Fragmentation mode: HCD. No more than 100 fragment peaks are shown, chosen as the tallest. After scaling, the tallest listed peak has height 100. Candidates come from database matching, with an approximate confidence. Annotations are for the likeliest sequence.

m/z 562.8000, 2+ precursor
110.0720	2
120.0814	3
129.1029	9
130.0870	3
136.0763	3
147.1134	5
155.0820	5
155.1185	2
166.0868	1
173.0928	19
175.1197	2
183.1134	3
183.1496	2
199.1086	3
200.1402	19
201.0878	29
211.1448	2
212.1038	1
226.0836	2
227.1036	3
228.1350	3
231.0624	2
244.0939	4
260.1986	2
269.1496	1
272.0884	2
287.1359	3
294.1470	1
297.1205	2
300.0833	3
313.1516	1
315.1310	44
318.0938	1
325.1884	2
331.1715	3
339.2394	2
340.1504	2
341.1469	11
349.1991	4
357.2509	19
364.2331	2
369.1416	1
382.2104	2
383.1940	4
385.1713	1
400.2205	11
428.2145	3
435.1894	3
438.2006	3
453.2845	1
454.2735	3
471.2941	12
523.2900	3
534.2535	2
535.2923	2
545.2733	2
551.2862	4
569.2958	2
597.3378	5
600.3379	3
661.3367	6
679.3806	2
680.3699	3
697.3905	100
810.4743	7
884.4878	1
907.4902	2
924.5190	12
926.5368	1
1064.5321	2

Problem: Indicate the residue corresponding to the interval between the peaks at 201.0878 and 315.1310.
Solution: The gap amounts to 114.0432; the matching residue is asparagine (N) at residue mass 114.0429.

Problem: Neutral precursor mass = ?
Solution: 1123.585 Da, found by subtracting 1.00728 from the m/z and multiplying the difference by 2.

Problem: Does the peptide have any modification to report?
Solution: No, nothing to report.

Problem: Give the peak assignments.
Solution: 147.1134 y1 +K, 260.1986 y2 +L, 357.2509 y3 +P, 471.2941 y4 +N, 600.3379 y5 +E, 697.3905 y6 +P, 349.1991 y6 2+, 810.4743 y7 +I, 924.5190 y8 +N, 201.0878 b2 +AE, 315.1310 b3 +N, 428.2145 b4 +I, 129.1029 y1-H2O, 130.0870 y1-NH3, 339.2394 y3-H2O, 453.2845 y4-H2O, 679.3806 y6-H2O, 680.3699 y6-NH3, 907.4902 y8-NH3, 297.1205 b3-H2O, 173.0928 a2, 287.1359 a3, 400.2205 a4, 183.1496 int IP-CO, 199.1086 int PE-CO, 200.1402 int NI-CO, 211.1448 int IP, 212.1038 int NP, 226.0836 int EN-H2O, 227.1036 int PE, 228.1350 int NI, 244.0939 int EN, 325.1884 int NIP, 341.1469 int PEN, 438.2006 int PENP, 551.2862 int PENPL

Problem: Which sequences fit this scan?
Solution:
1) AENIPENPLK	90%

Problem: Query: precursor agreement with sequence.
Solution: m/z calculated: 562.8009. Resulting error: -1.7 ppm.

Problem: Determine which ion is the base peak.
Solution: mz=697.3905; ion=y6; description=the last 6 residues (PENPLK), charge 1+